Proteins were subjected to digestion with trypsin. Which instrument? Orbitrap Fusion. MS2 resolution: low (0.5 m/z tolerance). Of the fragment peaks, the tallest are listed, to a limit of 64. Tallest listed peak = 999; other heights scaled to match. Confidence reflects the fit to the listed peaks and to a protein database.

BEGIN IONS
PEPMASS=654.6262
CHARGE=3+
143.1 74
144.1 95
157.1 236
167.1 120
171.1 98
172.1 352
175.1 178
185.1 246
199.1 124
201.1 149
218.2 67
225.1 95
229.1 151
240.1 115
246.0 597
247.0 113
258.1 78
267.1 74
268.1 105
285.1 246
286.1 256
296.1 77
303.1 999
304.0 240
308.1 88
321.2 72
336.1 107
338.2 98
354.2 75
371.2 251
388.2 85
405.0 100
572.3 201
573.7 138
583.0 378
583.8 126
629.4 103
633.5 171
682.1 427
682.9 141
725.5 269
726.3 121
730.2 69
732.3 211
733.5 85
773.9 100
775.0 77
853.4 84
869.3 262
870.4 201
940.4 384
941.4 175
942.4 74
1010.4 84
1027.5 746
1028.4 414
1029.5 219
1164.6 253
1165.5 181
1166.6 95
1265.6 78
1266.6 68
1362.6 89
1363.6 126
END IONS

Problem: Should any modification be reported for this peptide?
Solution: Yes, it is modified: carbamidomethylation on C13.

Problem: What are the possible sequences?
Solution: MNGLPSPTHSAHC[+57.0215]SFYR
Confidence: probable, 90%

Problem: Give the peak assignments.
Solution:
157.1,y1-H2O
175.1,y1
218.2,a2
229.1,b2-NH3
246.0,b2
285.1,b3-H2O
303.1,b3
321.2,y2-NH3
338.2,y2
572.3,y4
573.7,y9-H2O²⁺
583.0,y9²⁺
633.5,y10²⁺
682.1,y11²⁺
725.5,y12²⁺
730.2,b14-H2O²⁺
732.3,y5
733.5,y5 13C
773.9,y13²⁺
869.3,y6
940.4,y7
941.4,y7 13C
1027.5,y8
1028.4,y8 13C
1164.6,y9
1165.5,y9 13C
1265.6,y10
1266.6,y10 13C
1362.6,y11

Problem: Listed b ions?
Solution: b2 and b3.